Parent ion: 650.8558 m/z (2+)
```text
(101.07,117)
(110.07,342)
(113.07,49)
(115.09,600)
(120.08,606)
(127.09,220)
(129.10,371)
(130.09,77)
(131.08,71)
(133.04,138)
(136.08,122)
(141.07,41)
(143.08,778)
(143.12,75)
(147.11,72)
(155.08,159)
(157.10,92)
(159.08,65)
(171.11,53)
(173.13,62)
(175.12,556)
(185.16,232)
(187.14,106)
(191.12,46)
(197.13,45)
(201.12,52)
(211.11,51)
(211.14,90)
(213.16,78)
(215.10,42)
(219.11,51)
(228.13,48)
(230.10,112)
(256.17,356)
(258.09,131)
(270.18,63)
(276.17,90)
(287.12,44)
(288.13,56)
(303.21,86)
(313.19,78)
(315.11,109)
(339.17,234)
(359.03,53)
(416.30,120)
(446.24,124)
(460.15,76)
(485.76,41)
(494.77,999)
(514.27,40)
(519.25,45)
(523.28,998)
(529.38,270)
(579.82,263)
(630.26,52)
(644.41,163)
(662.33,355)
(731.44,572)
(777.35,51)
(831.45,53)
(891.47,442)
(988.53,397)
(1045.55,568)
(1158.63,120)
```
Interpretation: [Carbamyl]-VLGPC[Carbamidomethyl]SDILKR 99%
Chemical formula: C55H97N17O17S; Bond coverage: 10 of 10; Protein's organism: Homo sapiens; Precursor neutral mass: 1299.697 Da
Peak annotations: 115.09 is a1; 127.09 is internal GP-CO; 133.04 is immonium C(cam); 143.08 is b1; 143.12 is internal LG-CO; 155.08 is internal GP; 171.11 is internal LG; 175.12 is y1; 230.10 is internal PC[Carbamidomethyl]-CO; 256.17 is b2; 258.09 is internal PC[Carbamidomethyl]; 303.21 is y2; 313.19 is b3; 315.11 is internal GPC[Carbamidomethyl]; 416.30 is y3; 446.24 is y7(2+); 460.15 is internal PC[Carbamidomethyl]SD; 485.76 is y8-H2O(2+); 494.77 is y8(2+); 514.27 is y9-H2O(2+); 523.28 is y9(2+); 529.38 is y4; 579.82 is y10(2+); 644.41 is y5; 731.44 is y6; 891.47 is y7; 988.53 is y8; 1045.55 is y9; 1158.63 is y10

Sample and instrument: Taxon: Homo sapiens. Experimental condition: material: lung tissue; clinical group: adjacent non-tumor lung; method: label-free LC-MS/MS, Q Exactive, basic reversed-phase fractionation; fraction: bRPLC fraction 12. Enzyme: trypsin. Fragmentation method: HCD.